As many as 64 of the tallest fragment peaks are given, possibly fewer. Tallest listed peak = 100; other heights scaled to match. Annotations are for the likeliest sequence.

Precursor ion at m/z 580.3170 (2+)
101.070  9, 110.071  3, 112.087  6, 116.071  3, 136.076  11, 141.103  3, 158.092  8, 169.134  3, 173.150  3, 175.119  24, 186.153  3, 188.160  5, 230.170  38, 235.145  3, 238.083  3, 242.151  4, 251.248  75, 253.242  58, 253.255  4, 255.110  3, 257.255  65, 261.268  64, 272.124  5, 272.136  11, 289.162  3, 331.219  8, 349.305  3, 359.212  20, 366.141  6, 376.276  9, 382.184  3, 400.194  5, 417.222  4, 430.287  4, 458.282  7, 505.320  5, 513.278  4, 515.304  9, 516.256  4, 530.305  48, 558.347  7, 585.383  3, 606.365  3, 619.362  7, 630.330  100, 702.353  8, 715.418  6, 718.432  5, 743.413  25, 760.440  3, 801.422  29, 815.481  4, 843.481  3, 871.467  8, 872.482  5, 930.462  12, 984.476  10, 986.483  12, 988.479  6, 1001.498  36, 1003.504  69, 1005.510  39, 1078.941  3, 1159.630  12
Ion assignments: y1 +R = 175.119, y2 +N = 289.162, y3 +Q = 417.222, y4 +L = 530.305, y6 +GD = 702.353, y7 +V = 801.422, b1 +[TMT6plex]-E = 359.212, b2 +V = 458.282, b3 +G = 515.304, b4 +D = 630.330, b5 +L = 743.413, b6 +Q = 871.467, y1-17 = 158.092, y2-17 = 272.136, y3-17 = 400.194, y4-17 = 513.278, a1 = 331.219, a2 = 430.287, a5 = 715.418, a6 = 843.481, p = 1159.630, int(VGD) = 272.124, imm(Q) = 101.070, imm(R-17) = 112.087, tag ion = 230.170
Best match: [TMT6plex]-EVGDLQNR [99%]
Modifications: a TMT 6/10/11-plex tag on the N-terminus
Formula: C45[13C]4H83N14[15N]O17
Precursor error: -0.1 ppm
Matched intensity: 42%
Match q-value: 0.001
Protein: Rootletin (MGAL_10B030738, A0A8B6DTX0)
Residues: 1341-1348
Stretches of unproven order: none

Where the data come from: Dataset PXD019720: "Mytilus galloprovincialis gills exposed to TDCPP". The sample comes from Mytilus galloprovincialis. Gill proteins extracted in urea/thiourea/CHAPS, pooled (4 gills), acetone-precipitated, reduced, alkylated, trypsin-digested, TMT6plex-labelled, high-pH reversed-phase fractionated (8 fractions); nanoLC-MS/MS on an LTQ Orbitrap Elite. The sample: run type: fraction series; material: gills; mixed conditions: control, solvent control (acetone) and TDCPP 10 µg/L at 7 and 28 days; extract: high pH reversed-phase peptide fraction; fraction: fraction 2. The peptides come from proteins digested with trypsin. The experiment used LTQ Orbitrap Elite as its mass spectrometer.